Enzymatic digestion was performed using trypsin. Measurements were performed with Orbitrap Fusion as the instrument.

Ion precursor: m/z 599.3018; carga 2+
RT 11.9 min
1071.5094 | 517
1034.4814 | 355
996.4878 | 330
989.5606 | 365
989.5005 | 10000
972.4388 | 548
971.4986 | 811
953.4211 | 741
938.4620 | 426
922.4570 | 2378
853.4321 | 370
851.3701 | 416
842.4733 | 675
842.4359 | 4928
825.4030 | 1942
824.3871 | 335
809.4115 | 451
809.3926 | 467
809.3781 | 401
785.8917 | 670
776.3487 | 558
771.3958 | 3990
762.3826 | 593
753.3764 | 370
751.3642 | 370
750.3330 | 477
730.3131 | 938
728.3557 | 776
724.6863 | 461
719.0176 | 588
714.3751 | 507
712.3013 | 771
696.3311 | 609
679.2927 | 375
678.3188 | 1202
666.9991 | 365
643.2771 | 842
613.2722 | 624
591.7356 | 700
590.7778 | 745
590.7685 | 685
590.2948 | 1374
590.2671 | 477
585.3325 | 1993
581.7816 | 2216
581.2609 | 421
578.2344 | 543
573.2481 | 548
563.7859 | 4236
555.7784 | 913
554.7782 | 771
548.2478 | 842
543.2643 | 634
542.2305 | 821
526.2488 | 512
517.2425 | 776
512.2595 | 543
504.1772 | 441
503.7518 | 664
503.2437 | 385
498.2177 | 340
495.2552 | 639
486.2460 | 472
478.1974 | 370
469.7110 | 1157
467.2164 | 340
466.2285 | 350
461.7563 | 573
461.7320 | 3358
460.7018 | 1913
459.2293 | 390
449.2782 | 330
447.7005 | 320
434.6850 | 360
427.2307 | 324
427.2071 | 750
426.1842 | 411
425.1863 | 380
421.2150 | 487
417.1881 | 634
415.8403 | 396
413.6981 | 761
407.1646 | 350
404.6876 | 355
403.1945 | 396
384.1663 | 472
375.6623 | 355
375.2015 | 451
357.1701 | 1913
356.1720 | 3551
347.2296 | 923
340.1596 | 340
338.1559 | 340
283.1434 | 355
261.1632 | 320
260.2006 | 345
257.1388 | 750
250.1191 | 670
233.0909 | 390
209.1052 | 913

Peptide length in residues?
Residues: 11.

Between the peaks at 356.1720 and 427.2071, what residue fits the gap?
Taking the difference yields 71.0351, in agreement with alanine (A), residue mass 71.0371.

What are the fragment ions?
989.50 y9
842.44 y8
563.79 y10++
771.40 y7
356.17 b3
585.33 y5
825.40 y8-NH3
460.70 b9-H2O++
590.29 precursor-H2O++
469.71 b9++
347.23 y3
209.11 b2
971.50 y9-H2O
517.24 b10-H2O++
554.78 y10-H2O++
427.21 b4
495.26 y9++
417.19 b8-H2O++
613.27 b6
526.25 b10++
714.38 y6
750.33 b7
486.25 y9-H2O++
851.37 b8
753.38 y7-H2O
375.66 b7++
466.23 b5-H2O
260.20 y2
338.16 b3-H2O

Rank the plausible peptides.
AHFAGEHTSLK - 0.99

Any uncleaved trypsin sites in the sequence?
None.

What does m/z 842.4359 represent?
Peak at m/z 842.4359, assigned y8: the last 8 residues (AGEHTSLK), charge 1+.

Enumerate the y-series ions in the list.
y2, y3, y5, y6, y7, y8, y9 and y10.